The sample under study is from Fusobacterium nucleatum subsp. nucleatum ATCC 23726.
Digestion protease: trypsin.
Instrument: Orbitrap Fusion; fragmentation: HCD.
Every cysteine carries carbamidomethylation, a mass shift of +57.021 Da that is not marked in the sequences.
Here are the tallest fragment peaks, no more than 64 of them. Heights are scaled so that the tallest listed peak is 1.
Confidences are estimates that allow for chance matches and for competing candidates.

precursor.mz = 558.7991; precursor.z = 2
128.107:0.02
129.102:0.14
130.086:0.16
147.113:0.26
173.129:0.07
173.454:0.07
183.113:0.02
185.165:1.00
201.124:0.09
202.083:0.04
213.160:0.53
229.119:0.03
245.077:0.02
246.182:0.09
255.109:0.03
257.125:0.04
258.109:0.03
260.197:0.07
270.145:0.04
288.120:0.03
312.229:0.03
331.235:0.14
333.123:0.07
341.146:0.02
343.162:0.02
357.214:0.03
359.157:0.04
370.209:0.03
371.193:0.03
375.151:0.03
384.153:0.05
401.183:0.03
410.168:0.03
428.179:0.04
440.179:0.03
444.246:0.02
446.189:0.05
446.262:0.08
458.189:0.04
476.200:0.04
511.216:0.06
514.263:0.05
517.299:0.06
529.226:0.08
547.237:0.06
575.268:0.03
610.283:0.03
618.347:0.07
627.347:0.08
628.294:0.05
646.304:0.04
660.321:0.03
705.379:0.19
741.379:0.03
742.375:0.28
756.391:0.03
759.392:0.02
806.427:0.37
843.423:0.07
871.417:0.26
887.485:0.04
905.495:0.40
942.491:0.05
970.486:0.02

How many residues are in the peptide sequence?
Residue count: 9.

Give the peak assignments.
y_1 +K at 147.113; y_2 +V at 246.182; b_3 +DRE at 401.183; b_4 +I at 514.263; b_5 +L at 627.347; b_6 +D at 742.375; b_7 +E at 871.417; b_8 +V at 970.486; y_1-H2O at 129.102; y_1-NH3 at 130.086; y_3-H2O at 357.214; b_2-NH3 at 255.109; b_3-NH3 at 384.153; a_7 at 843.423; a_8 at 942.491

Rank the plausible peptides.
1) DREILDEVK - 99%
Probable second peptide in the scan: VIVTSTADAIK [z=2] - b_2 at 213.160; y_2 at 260.197; b_3 at 312.229; y_3 at 331.235; y_4 at 446.262; y_5 at 517.299; y_6 at 618.347; y_7 at 705.379; y_8 at 806.427; y_9 at 905.495